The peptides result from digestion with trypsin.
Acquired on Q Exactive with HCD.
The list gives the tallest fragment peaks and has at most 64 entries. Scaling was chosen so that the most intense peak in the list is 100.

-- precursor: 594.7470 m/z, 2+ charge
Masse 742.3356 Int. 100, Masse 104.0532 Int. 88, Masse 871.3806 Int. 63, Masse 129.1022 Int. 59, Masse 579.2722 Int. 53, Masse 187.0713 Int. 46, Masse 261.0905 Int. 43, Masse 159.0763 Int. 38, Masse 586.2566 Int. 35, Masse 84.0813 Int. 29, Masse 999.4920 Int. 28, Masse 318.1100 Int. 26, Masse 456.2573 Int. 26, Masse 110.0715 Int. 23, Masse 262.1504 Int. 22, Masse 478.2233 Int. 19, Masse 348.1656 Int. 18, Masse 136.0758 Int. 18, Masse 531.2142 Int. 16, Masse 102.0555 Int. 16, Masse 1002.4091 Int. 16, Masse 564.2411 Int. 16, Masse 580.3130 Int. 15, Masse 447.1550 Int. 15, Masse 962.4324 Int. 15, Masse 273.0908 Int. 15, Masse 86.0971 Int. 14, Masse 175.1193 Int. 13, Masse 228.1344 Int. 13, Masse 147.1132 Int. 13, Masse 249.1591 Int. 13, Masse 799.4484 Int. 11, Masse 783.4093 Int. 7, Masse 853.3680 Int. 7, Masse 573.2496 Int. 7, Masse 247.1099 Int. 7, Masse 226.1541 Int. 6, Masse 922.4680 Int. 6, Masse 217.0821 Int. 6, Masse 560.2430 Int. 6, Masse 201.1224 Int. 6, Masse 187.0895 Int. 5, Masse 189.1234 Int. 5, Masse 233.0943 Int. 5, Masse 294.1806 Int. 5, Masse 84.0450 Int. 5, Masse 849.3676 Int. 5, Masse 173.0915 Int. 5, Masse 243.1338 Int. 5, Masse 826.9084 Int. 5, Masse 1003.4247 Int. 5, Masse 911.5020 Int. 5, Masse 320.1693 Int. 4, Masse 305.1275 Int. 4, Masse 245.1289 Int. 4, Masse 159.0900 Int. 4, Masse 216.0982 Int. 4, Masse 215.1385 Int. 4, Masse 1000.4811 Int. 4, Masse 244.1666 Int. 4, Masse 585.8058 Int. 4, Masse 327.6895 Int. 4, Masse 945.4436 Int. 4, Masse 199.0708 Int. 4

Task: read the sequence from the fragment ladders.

The precursor ion at m/z 594.7470 carries charge 2+, so its neutral mass is 1187.479 Da.

y series, reading in from the C-terminus, initial value water plus a proton (19.018):
y1 175.1193: +156.1015 = R
y2 262.1504: +87.0311 = S
y4 478.2233: +216.0729 = a mass that would fit D + T, or E + S
y5 579.2722: +101.0489 = T
y6 742.3356: +163.0634 = Y
y7 871.3806: +129.0450 = E
y8 1002.4091: +131.0285 = M
From the last y ion to the intact peptide (MH+): 186.08 = a mass that would fit W, or A + D, or E + G

b ladder (N-terminus first), start = proton (1.007):
b ion 187.0713: +186.0640 = a mass that would fit W, or A + D, or E + G
b ion 318.1100: +131.0387 = M
b ion 447.1550: +129.0450 = E

That gives [186.0640 Da]MEYT[216.0729 Da]SR; these steps do not settle the rest.

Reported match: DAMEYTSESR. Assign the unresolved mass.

DA accounts for the 186.0640 gap (calc. 186.064).
SE accounts for the 216.0729 gap (calc. 216.075).
Its calculated mass is 1187.476 Da, and the precursor gives 1187.479.

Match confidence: 99%
What each peak is: y1 (175.1193), y2 (262.1504), y4 (478.2233), y5 (579.2722), y6 (742.3356), y7 (871.3806), y8 (1002.4091), b2 (187.0713), b3 (318.1100), b4 (447.1550), y2-NH3 (245.1289), y7-H2O (853.3680), a2 (159.0763), internal SE-H2O (199.0708), internal SE (217.0821), internal ME-CO (233.0943), internal ME (261.0905), immonium E-H2O (84.0450), immonium E (102.0555), immonium M (104.0532), immonium Y (136.0758)